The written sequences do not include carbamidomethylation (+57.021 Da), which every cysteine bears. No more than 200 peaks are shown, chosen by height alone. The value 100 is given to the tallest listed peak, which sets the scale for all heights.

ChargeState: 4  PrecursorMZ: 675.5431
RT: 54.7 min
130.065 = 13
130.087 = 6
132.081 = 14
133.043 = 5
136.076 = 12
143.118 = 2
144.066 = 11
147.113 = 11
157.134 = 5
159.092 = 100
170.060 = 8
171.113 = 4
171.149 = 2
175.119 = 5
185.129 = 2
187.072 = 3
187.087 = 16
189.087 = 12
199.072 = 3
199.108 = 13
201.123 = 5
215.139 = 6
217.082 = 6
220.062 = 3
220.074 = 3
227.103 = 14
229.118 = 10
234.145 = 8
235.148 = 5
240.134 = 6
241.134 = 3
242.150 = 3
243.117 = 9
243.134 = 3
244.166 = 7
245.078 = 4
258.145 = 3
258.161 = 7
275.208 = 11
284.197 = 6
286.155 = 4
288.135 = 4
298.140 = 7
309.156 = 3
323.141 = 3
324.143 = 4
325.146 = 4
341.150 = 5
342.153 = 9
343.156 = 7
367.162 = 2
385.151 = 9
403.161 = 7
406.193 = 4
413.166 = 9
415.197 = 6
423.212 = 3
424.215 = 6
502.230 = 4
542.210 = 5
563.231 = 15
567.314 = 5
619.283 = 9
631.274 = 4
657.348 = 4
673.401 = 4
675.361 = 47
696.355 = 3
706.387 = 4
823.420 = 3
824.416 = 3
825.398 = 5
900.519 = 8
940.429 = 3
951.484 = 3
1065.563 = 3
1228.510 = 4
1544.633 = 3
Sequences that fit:
  DTWVELWPEADECQDEEYEKK	0.99
Modifications: only the fixed ones; Elemental formula: C118H167N27O44S; Calculated mass: 2698.1381 Da; Backbone bonds with an ion: 11 of 20; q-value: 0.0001; Organism: Equus caballus; Precursor neutral mass: 2698.143 Da
Peak identities: y1-NH3 130.087; imm C(cam) 133.043; imm Y 136.076; y1 147.113; imm W 159.092; a2 189.087; b2-H2O 199.072; b2 217.082; y2 275.208; internal-PEA 298.140; b3-H2O 385.151; b3 403.161; internal-PEAD 413.166; internal-WVE 415.197; b4 502.230; internal-PEADE 542.210; y4 567.314; b5 631.274; y5 696.355; y6 825.398; y7 940.429; y9 1228.510

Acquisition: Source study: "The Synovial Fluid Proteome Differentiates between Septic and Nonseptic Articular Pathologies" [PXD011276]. Species: Equus caballus. Conditions of this sample: material: synovial fluid; health: healthy; collection: post mortem, abattoir; extract: ProteoMiner low-abundance protein enrichment, on-bead tryptic digest. Digestion: trypsin. The instrument was Q Exactive.